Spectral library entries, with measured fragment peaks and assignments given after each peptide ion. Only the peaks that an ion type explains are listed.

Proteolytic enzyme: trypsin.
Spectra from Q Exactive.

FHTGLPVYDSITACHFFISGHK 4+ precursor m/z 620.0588
1247.599(20) [y11]|1146.551(17) [y10]|1075.514(14) [y9]|972.503(12) [y8]|835.447(24) [y7]
752.409(38) [b7]|734.398(12) [b7-H2O]|724.413(11) [a7]|688.379(16) [y6]|556.288(100) [b5]
541.309(10) [y5]|538.278(19) [b5-H2O]|528.293(21) [a5]|443.204(11) [b4]|428.226(20) [y4]
366.130(15) [int. YDS]|348.119(13) [int. YDS-H2O]|327.173(12) [b6^2+]|285.135(31) [b2]|279.097(23) [int. YD]
251.102(11) [int. YD-CO]|215.139(30) [int. IT]|201.123(12) [int. SI]|197.129(19) [int. PV]|187.144(29) [int. IT-CO]
173.129(32) [int. SI-CO]
How sure: 0.99

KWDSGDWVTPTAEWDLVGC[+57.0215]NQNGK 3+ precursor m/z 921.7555
2300.004(5) [b20-H2O]|1474.662(13) [b13 13C]|1473.656(12) [b13]|1104.509(22) [y10]|1075.486(29) [b9]
1057.475(6) [b9-H2O]|989.480(15) [y9]|974.438(26) [b8]|876.403(33) [y8]|875.364(7) [b7]
777.332(100) [y7]|760.304(14) [y7-NH3]|720.308(14) [y6]|700.293(22) [int. PTAEWD]|689.288(6) [b6]
585.268(5) [int. PTAEW]|560.279(7) [y5]|399.187(23) [int. PTAE]|318.177(17) [y3]|302.113(16) [int. WD]
270.145(7) [int. PTA]|252.134(13) [int. PTA-H2O]|243.109(12) [int. NQ]|229.118(5) [int. DL]|204.134(19) [y2]
201.124(7) [int. VT]|199.108(12) [int. TP]
How sure: 0.99

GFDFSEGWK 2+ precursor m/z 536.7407
868.383(19) [y7]|753.356(13) [y6]|606.287(11) [y5]|390.214(15) [y3]|333.192(8) [y2]
320.124(5) [b3]|263.103(7) [int. FD]|235.108(8) [int. FS]|205.097(19) [b2]|177.102(100) [a2]
159.092(9) [Imm-W]|147.113(17) [y1]|130.086(7) [y1-NH3]|129.102(17) [y1-H2O]|120.081(98) [Imm-F]
102.055(7) [Imm-E]|84.081(9) [Imm-K-NH3]|84.045(8) [Imm-E-H2O]
How sure: 0.99

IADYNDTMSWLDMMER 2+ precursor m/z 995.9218
1528.624(25) [y12]|1414.577(29) [y11]|1299.550(61) [y10]|1198.503(65) [y9]|1067.464(78) [y8]
980.434(51) [y7]|794.355(23) [y6]|681.270(30) [y5]|566.243(64) [y4]|300.155(100) [b3]
185.129(26) [b2]|175.119(53) [y1]|158.093(19) [y1-NH3]|157.134(60) [a2]
How sure: 0.99